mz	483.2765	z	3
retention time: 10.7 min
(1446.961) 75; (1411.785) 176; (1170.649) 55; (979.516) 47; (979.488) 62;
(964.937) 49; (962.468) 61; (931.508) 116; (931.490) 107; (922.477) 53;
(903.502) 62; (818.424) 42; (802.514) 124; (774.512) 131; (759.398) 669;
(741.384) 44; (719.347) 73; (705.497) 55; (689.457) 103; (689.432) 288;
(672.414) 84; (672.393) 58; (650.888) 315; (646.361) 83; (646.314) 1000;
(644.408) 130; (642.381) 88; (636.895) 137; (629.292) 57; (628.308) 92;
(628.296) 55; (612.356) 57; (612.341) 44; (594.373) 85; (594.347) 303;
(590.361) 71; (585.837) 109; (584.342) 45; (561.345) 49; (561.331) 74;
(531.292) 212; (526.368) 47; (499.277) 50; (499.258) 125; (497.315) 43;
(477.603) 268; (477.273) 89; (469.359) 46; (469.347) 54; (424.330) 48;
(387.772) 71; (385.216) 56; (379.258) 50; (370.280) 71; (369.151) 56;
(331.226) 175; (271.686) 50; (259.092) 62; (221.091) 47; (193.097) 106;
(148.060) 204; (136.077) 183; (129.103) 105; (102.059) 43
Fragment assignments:
y5	646.314
y6	759.398
b11 2+	650.888
b10 2+	594.347
b6	689.432
parent-NH3 3+	477.603
y4	531.292
y1	148.060
imm. Y	136.077
LDRN internal	499.258
b7	802.514
b10-NH3 2+	585.837
GY-CO internal	193.097
b2 2+	129.103
y5-H2O	628.308
parent-H2O 3+	477.273
b11-NH3 2+	642.381
b6-NH3	672.414
b3	370.280
y8	979.488
y8-NH3	962.468
y5-NH3	629.292
LDR internal	385.216
b10-NH3	1170.649
b4	469.347
GY internal	221.091
b5	526.368
y6-H2O	741.384
Ranked matches:
- KKLVGYLDRNLE (confidence 0.99)
Modified residues: none
Theoretical neutral mass: 1446.8195 Da
Bonds covered: 9 of 11
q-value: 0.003
Protein match: Prosaposin (PSAP, P07602)
Location: 413-424
Protein's organism: Homo sapiens
Precursor neutral mass: 1446.808 Da
Residues the ladder does not order: R9-N10

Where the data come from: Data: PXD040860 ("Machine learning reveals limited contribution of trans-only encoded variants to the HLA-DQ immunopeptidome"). Species: Homo sapiens. There was no protease digestion in this experiment. Analysis was carried out on TripleTOF 5600.